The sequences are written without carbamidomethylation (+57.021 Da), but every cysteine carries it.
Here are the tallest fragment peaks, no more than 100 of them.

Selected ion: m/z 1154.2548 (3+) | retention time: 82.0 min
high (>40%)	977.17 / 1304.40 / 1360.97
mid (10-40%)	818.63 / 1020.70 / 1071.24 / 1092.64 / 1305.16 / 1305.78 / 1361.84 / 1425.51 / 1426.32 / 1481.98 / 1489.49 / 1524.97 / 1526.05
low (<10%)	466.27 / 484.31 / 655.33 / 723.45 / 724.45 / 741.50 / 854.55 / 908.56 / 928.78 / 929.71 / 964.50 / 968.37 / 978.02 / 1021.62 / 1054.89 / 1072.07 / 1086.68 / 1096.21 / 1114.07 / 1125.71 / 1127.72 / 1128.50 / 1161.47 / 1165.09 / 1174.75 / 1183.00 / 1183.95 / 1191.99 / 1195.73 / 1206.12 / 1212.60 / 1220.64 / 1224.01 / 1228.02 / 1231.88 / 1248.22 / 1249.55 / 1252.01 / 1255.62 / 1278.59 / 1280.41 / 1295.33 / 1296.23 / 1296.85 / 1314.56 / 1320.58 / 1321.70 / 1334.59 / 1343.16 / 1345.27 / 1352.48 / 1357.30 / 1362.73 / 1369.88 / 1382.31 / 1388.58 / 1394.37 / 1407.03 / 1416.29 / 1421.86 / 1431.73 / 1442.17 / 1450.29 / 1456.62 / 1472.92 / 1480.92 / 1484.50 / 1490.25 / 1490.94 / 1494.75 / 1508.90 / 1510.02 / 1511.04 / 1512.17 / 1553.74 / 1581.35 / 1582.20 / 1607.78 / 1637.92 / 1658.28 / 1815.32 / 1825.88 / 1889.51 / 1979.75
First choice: SVLLAQELPQQLTSPGYPEPYGKGQESSTDIK - confident, 99%
Formula: C153H242N38O53
Calculated monoisotopic mass: 3459.7409 Da
Matched intensity: 48%
Cleavages seen: 13 of 31
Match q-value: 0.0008
Precursor neutral mass: 3459.743 Da
Explained peaks: y_9 (964.50), y_10 (1092.64), y_15^2 (818.63), y_18^2 (977.17), y_19^2 (1020.70), y_20^2 (1071.24), y_21^2 (1127.72), y_24^2 (1304.40), y_25^2 (1360.97), y_26^2 (1425.51), y_27^2 (1489.49), y_28^2 (1524.97), y_29^2 (1581.35), b_5 (484.31), b_7 (741.50), b_8 (854.55), b_13 (1421.86), b_14 (1508.90), b_17 (1825.88), b_5-H2O (466.27), b_7-H2O (723.45), b_7-NH3 (724.45)

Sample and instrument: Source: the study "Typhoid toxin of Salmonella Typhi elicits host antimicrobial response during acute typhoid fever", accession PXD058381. Species of origin: Homo sapiens. Experimental condition: material: blood plasma, immunodepleted of 14 abundant proteins. Proteins were subjected to digestion with trypsin. Which instrument and fragmentation? LTQ Orbitrap Elite and CID. Fragment masses are of low resolution, good to about 0.5 m/z.